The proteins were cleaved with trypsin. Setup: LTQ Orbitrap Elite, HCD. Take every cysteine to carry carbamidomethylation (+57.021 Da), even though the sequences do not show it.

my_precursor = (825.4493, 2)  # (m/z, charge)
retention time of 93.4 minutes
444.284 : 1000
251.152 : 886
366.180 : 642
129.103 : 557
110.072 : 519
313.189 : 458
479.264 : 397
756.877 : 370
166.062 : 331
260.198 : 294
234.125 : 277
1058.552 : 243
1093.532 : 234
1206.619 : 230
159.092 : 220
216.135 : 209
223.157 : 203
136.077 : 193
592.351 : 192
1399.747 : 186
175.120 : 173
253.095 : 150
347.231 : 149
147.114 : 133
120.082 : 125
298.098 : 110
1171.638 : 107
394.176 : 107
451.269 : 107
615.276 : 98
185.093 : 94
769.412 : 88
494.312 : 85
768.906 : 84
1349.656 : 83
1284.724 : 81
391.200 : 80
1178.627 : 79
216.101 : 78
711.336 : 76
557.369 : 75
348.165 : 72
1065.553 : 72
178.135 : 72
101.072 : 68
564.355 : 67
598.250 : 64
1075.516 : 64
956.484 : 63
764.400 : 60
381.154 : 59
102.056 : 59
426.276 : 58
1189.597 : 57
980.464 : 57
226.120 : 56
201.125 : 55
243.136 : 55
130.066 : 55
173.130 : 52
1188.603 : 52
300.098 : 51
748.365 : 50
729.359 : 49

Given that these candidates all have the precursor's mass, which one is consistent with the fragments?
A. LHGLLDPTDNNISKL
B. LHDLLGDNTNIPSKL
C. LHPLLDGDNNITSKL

B fits best. b and y ions with a match: 5 for A, 16 for B and 6 for C.

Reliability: 0.99
Annotated peaks: y4 at 444.284 | b2 at 251.152 | b3 at 366.180 | imm(H) at 110.072 | internal PSK at 313.189 | b4 at 479.264 | y2 at 260.198 | y10 at 1058.552 | b10 at 1093.532 | b11 at 1206.619 | internal SK at 216.135 | a2 at 223.157 | b5 at 592.351 | y13 at 1399.747 | internal HD at 253.095 | y3 at 347.231 | y11 at 1171.638 | a4 at 451.269 | internal PS at 185.093 | y14++ iso1 at 769.412 | y14++ at 768.906 | y12 at 1284.724 | a11 at 1178.627 | internal NT at 216.101 | y5 at 557.369 | b3-H2O at 348.165 | a5 at 564.355 | b10-H2O at 1075.516 | b7 at 764.400 | y4-H2O at 426.276 | b11-NH3 at 1189.597 | b11-H2O at 1188.603